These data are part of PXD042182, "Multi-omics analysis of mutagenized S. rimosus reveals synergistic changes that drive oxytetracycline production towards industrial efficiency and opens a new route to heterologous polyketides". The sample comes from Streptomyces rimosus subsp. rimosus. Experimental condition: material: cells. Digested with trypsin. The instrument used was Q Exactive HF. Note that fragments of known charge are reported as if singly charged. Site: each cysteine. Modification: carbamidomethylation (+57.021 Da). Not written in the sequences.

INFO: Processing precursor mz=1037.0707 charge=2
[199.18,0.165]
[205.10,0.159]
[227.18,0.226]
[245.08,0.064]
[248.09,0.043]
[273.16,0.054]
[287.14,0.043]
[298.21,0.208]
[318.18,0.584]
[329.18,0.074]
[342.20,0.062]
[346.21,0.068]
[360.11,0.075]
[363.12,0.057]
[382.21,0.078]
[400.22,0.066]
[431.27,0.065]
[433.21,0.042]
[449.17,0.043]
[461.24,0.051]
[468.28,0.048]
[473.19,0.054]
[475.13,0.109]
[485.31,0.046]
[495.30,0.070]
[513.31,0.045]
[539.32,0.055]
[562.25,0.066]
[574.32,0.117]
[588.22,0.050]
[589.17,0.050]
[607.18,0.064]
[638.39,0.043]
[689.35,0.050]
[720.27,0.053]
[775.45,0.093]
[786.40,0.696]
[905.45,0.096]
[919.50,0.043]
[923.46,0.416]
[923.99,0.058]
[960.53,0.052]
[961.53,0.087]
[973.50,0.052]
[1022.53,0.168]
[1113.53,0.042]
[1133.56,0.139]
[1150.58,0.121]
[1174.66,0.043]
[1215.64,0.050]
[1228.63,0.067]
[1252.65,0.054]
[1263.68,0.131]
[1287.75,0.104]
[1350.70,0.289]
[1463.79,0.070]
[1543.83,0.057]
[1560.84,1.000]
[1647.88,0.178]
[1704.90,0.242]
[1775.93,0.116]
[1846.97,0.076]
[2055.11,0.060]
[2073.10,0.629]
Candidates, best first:
1. LLAAGSPLSLQVHPDLDQAK (prob. 99%)
Elemental formula: C92H153N25O29
Calculated mass: 2072.1266 Da
Backbone bonds with an ion: 16 of 19
Precursor neutral mass: 2072.127 Da
Order not fixed by the main ion series: Q18-K20
Ion assignments:
a2 199.18
b2 227.18
int. AAGS 287.14
b3 298.21
y3-NH3 329.18
y3 346.21
y4 461.24
a6 485.31
b6-H2O 495.30
b6 513.31
int. PLSLQ 539.32
y5 574.32
int. PLSLQV 638.39
y6 689.35
y7 786.40
y8-H2O 905.45
b18-H2O^2 919.50
y8 923.46
y18^2 923.99
y9 1022.53
y10-NH3 1133.56
y10 1150.58
y11 1263.68
b13 1287.75
y12 1350.70
y13 1463.79
y14-NH3 1543.83
y14 1560.84
y15 1647.88
y16 1704.90
y17 1775.93
y18 1846.97